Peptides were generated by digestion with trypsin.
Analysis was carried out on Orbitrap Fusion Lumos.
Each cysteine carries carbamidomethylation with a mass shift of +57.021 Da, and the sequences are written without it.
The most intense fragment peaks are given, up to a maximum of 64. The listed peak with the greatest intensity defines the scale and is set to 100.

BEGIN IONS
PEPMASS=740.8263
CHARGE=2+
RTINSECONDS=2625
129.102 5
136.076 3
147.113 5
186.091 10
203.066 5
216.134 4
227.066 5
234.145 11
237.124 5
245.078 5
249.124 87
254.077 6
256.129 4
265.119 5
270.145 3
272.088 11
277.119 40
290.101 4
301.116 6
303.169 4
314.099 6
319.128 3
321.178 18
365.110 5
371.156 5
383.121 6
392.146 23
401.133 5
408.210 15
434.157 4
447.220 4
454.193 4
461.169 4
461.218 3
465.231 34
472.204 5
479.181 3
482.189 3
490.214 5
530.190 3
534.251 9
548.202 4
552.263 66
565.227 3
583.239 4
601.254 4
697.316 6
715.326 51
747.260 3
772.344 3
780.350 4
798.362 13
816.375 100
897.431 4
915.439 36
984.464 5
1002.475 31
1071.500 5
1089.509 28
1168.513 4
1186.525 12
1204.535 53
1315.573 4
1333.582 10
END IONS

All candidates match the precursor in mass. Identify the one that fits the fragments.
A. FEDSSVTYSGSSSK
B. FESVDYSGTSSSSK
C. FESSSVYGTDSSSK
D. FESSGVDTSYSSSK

It's A: FEDSSVTYSGSSSK. The matched b and y ions number 16 for A, 7 for B, 7 for C and 7 for D.

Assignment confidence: 99%
Assigned peaks: y1 147.113 | y2 234.145 | y3 321.178 | y4 408.210 | y5 465.231 | y6 552.263 | y7 715.326 | y8 816.375 | y9 915.439 | y10 1002.475 | y11 1089.509 | y12 1204.535 | y13 1333.582 | b2 277.119 | b3 392.146 | b4 479.181 | y1-H2O 129.102 | y2-H2O 216.134 | y3-H2O 303.169 | y5-H2O 447.220 | y6-H2O 534.251 | y7-H2O 697.316 | y8-H2O 798.362 | y9-H2O 897.431 | y10-H2O 984.464 | y11-H2O 1071.500 | y12-H2O 1186.525 | y13-H2O 1315.573 | b4-H2O 461.169 | b5-H2O 548.202 | a2 249.124 | int(DS) 203.066 | int(ED-H2O) 227.066 | int(TY-CO) 237.124 | int(ED) 245.078 | int(TY) 265.119 | int(DSS-H2O) 272.088 | int(DSS) 290.101 | int(SGSS) 319.128 | Imm-Y 136.076